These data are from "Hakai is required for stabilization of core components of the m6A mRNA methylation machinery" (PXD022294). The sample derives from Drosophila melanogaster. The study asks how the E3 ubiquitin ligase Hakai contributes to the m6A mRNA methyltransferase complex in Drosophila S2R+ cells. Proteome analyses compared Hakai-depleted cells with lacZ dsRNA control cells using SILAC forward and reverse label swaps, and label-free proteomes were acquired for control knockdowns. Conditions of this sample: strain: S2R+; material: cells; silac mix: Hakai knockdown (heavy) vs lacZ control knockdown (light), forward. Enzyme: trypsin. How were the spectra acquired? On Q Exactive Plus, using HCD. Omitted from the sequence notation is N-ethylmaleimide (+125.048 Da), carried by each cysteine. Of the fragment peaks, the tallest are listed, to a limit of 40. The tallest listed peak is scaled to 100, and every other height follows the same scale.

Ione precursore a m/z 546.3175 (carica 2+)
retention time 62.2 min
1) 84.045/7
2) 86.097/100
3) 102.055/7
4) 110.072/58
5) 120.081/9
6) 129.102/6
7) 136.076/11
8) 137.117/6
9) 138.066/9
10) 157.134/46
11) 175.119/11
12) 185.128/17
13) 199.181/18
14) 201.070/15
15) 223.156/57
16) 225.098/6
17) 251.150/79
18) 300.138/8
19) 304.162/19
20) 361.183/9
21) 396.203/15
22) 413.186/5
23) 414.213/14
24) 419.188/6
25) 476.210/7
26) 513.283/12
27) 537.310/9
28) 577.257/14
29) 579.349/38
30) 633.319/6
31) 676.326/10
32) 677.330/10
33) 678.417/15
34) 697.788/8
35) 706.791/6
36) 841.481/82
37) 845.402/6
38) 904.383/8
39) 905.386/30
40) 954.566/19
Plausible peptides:
1. HLYVPTVPR(+10)	high, 99%
PTMs: a heavy SILAC label on R9
Formula: C45[13C]6H80N10[15N]4O12
Monoisotopic mass: 1090.6163 Da
Matched intensity: 64%
Backbone bonds with an ion: 5 of 8
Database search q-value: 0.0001
Protein's organism: Drosophila melanogaster
Stretches of unproven order: P5-P8
Identified fragments: 185.13 -> y1, 579.35 -> y5, 678.42 -> y6, 841.48 -> y7, 954.57 -> y8, 251.15 -> b2, 414.21 -> b3, 513.28 -> b4, 396.20 -> b3-H2O, 223.16 -> a2, 537.31 -> parent-H2O^2+, 86.10 -> imm L/I, 110.07 -> imm H, 136.08 -> imm Y